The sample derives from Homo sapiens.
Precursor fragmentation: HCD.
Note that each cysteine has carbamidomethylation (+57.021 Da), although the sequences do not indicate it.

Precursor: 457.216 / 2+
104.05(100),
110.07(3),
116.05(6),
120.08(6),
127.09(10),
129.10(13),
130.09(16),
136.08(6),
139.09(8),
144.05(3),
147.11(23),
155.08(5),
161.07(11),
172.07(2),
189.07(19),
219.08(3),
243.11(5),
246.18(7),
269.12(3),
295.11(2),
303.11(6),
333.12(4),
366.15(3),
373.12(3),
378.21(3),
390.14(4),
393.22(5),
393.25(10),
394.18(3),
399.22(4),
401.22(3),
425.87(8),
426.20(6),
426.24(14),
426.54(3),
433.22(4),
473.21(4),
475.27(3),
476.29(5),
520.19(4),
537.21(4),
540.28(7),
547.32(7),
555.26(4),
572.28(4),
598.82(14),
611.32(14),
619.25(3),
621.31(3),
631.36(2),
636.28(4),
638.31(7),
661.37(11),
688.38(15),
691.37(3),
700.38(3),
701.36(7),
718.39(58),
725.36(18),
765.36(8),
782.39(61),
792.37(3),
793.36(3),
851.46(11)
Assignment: MGNAM(+15.99)FVK [0.99]
Modifications: oxidation on M5; Molecular formula: C39H64N10O11S2; Calculated monoisotopic mass: 912.4197 Da; Matched intensity: 68%; Bond coverage: 7 of 7; Protein's organism: Homo sapiens; Residues whose order the peaks leave open: none
Fragment matches:
104.05(100) [immonium M],
110.07(3) [none],
116.05(6) [none],
120.08(6) [immonium F],
127.09(10) [none],
129.10(13) [y1-H2O],
130.09(16) [y1-NH3],
136.08(6) [none],
139.09(8) [none],
144.05(3) [none],
147.11(23) [y1],
155.08(5) [none],
161.07(11) [a2],
172.07(2) [int(GN)],
189.07(19) [b2],
219.08(3) [int(AM(+15.99))],
243.11(5) [int(GNA)],
246.18(7) [y2],
269.12(3) [none],
295.11(2) [int(M(+15.99)F)],
303.11(6) [b3],
333.12(4) [int(NAM(+15.99))],
366.15(3) [int(AM(+15.99)F)],
373.12(3) [none],
378.21(3) [none],
390.14(4) [int(GNAM(+15.99))],
393.22(5) [none],
393.25(10) [y3],
394.18(3) [int(M(+15.99)FV)],
399.22(4) [none],
401.22(3) [none],
425.87(8) [none],
426.20(6) [none],
426.24(14) [none],
426.54(3) [none],
433.22(4) [none],
473.21(4) [none],
475.27(3) [none],
476.29(5) [y4-CH4SO],
520.19(4) [none],
537.21(4) [none],
540.28(7) [y4],
547.32(7) [y5-CH4SO],
555.26(4) [none],
572.28(4) [none],
598.82(14) [none],
611.32(14) [y5],
619.25(3) [none],
621.31(3) [none],
631.36(2) [none],
636.28(4) [none],
638.31(7) [none],
661.37(11) [y6-CH4SO],
688.38(15) [none],
691.37(3) [none],
700.38(3) [none],
701.36(7) [none],
718.39(58) [y7-CH4SO],
725.36(18) [y6],
765.36(8) [y7-NH3],
782.39(61) [y7],
792.37(3) [none],
793.36(3) [none],
851.46(11) [none]